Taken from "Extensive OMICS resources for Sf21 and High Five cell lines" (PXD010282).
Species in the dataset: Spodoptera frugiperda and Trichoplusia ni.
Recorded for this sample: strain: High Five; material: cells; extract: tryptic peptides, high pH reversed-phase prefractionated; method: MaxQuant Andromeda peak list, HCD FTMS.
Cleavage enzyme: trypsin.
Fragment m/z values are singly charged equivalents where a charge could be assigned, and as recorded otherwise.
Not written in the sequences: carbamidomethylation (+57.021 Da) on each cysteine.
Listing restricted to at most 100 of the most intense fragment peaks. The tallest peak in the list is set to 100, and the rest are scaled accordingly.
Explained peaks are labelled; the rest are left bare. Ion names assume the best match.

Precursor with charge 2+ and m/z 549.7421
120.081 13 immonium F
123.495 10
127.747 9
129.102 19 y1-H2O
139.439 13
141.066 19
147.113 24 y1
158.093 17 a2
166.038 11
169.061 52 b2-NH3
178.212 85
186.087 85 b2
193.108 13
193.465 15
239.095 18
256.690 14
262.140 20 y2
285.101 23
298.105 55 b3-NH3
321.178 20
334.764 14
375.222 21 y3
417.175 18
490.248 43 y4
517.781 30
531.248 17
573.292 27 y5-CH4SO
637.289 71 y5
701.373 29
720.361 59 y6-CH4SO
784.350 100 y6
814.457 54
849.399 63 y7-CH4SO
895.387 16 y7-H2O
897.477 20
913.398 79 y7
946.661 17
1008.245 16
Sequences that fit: {"ANEFM(ox)DLDK": 0.99}
Mods: oxidation on M5 | Elemental formula: C46H71N11O18S | Calculated monoisotopic mass: 1097.4699 Da | Error: -0.3 ppm | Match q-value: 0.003 | Measured neutral mass: 1097.470 Da | Order not fixed by the main ion series: A1-N2